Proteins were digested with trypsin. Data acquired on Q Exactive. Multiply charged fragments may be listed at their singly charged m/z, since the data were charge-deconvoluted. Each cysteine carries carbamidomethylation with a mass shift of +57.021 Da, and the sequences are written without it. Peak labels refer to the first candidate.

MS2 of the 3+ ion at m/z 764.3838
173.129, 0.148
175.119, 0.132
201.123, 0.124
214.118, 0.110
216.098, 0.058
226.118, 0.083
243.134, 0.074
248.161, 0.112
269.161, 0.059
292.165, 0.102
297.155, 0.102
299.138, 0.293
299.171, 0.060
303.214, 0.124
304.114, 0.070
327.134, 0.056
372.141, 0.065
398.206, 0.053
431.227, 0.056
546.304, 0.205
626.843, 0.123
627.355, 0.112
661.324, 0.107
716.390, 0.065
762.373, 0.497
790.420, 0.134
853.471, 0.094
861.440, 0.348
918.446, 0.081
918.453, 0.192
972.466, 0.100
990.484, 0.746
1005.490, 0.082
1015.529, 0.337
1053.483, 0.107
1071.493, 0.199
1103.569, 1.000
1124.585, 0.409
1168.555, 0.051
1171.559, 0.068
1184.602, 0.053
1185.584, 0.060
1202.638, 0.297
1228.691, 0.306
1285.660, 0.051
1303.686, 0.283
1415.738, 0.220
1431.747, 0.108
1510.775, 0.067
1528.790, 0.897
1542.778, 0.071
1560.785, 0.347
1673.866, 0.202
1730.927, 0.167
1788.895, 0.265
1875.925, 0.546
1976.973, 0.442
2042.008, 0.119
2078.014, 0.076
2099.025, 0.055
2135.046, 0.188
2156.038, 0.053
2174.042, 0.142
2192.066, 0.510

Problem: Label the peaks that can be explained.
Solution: 173.13 is int TV-28 | 175.12 is y1 | 201.12 is int TV | 214.12 is b3 | 216.10 is int GGT | 243.13 is int IE | 297.16 is b4-18 | 303.21 is y2 | 304.11 is int TSD | 398.21 is b5-18 | 431.23 is y7(2+) | 546.30 is y4 | 661.32 is y5 | 762.37 is y6 | 861.44 is y7 | 972.47 is y8-18 | 990.48 is y8 | 1071.49 is b11-18 | 1103.57 is y9 | 1202.64 is y10 | 1303.69 is y11 | 1431.75 is y12 | 1542.78 is y13-18 | 1560.79 is y13 | 1673.87 is y14 | 1788.90 is y15 | 1875.93 is y16 | 1976.97 is y17 | 2078.01 is y18 | 2099.03 is b20-18 | 2135.05 is y19 | 2174.04 is y20-18 | 2192.07 is y20

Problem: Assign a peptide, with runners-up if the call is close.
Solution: VGGTTSDIEQTVIEVTDNEKR [99%]

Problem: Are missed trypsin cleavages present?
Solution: Yes, 1: after K20.

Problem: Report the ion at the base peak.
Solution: The identity of the m/z 1103.569 peak is y9: the last 9 residues (IEVTDNEKR), charge 1+.

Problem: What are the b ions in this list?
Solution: b3.